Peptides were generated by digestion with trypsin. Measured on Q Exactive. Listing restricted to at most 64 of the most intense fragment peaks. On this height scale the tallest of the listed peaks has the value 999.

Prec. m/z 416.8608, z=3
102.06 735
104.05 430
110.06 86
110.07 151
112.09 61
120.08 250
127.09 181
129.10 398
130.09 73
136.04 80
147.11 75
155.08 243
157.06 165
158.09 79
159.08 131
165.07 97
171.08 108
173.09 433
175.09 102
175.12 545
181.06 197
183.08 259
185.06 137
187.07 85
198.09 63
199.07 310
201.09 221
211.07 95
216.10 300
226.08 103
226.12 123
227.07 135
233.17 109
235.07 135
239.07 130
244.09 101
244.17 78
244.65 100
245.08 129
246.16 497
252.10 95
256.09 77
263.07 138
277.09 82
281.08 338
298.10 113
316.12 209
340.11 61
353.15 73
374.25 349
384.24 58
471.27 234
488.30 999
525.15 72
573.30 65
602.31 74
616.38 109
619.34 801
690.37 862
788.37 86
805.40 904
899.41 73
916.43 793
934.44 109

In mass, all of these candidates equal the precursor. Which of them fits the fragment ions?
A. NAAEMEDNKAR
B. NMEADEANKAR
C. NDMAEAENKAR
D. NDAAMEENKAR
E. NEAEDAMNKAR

Answer E: NEAEDAMNKAR.

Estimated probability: 0.99
Matched peaks: imm. E = 102.06, imm. M = 104.05, imm. R-NH3 = 112.09, y(1)-NH3 = 158.09, internal DA-CO = 159.08, internal EA-CO = 173.09, y(1) = 175.12, internal EA-H2O = 183.08, internal DA = 187.07, internal EA = 201.09, a(2) = 216.10, b(2)-H2O = 226.08, b(2)-NH3 = 227.07, b(2) = 244.09, y(4)²⁺ = 244.65, internal ED = 245.08, y(2) = 246.16, b(3)-NH3 = 298.10, internal AED = 316.12, y(3) = 374.25, y(4)-NH3 = 471.27, y(4) = 488.30, y(5)-NH3 = 602.31, y(5) = 619.34, y(6) = 690.37, y(7)-NH3 = 788.37, y(7) = 805.40, y(8)-H2O = 916.43, y(8) = 934.44